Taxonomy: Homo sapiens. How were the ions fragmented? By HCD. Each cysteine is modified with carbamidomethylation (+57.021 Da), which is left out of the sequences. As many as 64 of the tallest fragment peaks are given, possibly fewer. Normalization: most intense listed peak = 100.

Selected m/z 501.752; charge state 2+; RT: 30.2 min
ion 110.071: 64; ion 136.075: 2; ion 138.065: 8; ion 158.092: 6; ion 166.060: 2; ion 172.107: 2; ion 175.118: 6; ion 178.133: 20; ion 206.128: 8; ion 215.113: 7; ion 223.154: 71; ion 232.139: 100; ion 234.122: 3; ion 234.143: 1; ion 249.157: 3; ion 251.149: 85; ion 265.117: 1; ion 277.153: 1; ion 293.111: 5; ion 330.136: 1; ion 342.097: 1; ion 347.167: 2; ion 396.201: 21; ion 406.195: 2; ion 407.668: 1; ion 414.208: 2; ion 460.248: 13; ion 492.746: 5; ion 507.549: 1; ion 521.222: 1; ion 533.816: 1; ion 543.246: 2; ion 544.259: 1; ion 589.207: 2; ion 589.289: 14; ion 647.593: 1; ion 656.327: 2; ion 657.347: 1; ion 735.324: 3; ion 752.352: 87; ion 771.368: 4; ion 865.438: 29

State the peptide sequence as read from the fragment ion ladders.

Taking the precursor at m/z 501.752 with its charge of 2+, we get a neutral mass of 1001.489 Da.

y ions in order from the C-terminus, measured from water plus a proton (19.018):
y1 175.118: +156.100 = R
y2 232.139: +57.021 = G
y3 347.167: +115.028 = D
y4 460.248: +113.081 = L/I
y5 589.289: +129.041 = E
y6 752.352: +163.063 = Y
y7 865.438: +113.086 = L/I
Subtract the last y ion from the whole peptide (MH+): 137.06 = H

b ions: N-terminus first, starting mass one proton (1.007):
b2 251.149: +250.142 = a gap consistent with H + L/I
b3 414.208: +163.059 = Y
b4 543.246: +129.038 = E
b5 656.327: +113.081 = L/I
b6 771.368: +115.041 = D
Whole peptide (MH+, less water) minus the last b ion: 213.12 = a gap consistent with G + R, or N + V

Match = HLYELDGR, mass (calc.) = 1001.493 Da. The masses do not tell L from I, so that choice is not read from the ladders.

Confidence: very high
Peak identities: H immonium = 110.07, Y immonium = 136.08, y1-NH3 = 158.09, y1 = 175.12, y2-NH3 = 215.11, a2 = 223.15, y2 = 232.14, internal LY-CO = 249.16, b2 = 251.15, internal YE-CO = 265.12, internal LY = 277.15, internal YE = 293.11, y3-NH3 = 330.14, y3 = 347.17, b3-H2O = 396.20, internal LYE = 406.20, b3 = 414.21, y4 = 460.25, prec-H2O^2 = 492.75, internal YELD = 521.22, b4 = 543.25, y5 = 589.29, b5 = 656.33, y6-NH3 = 735.32, y6 = 752.35, b6 = 771.37, y7 = 865.44